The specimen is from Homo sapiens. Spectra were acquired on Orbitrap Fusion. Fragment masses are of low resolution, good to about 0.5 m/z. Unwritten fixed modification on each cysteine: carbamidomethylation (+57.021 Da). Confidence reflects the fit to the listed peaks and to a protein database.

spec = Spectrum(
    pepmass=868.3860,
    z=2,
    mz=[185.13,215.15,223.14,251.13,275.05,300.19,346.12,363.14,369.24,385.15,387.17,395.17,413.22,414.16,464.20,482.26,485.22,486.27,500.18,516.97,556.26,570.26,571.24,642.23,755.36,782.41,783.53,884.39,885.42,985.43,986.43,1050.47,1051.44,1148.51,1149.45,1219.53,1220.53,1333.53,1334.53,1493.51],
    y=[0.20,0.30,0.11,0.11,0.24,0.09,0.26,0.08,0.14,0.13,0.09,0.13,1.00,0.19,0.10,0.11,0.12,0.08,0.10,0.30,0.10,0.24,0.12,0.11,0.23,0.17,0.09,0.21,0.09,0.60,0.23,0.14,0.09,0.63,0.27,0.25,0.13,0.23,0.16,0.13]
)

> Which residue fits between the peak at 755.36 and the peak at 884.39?
Between the peaks lies a gap of 129.03, matching glutamate (E), for which the residue mass is 129.04.

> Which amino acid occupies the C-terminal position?
Residue: arginine (R).

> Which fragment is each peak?
413.22: y3, 1148.51: y9, 985.43: y8, 215.15: a2, 1149.45: y9 iso1, 1219.53: y10, 570.26: b5-H2O, 755.36: y6, 986.43: y8 iso1, 1333.53: y11, 884.39: y7, 185.13: y1, 414.16: y3 iso1, 1334.53: y11 iso1, 395.17: y3-H2O, 385.15: b3-H2O, 1220.53: y10 iso1, 1493.51: y12, 642.23: y5, 500.18: b4-NH3, 885.42: y7 iso1

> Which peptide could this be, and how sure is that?
EICNAYTELNDPMR(+10.01) (confidence 99%)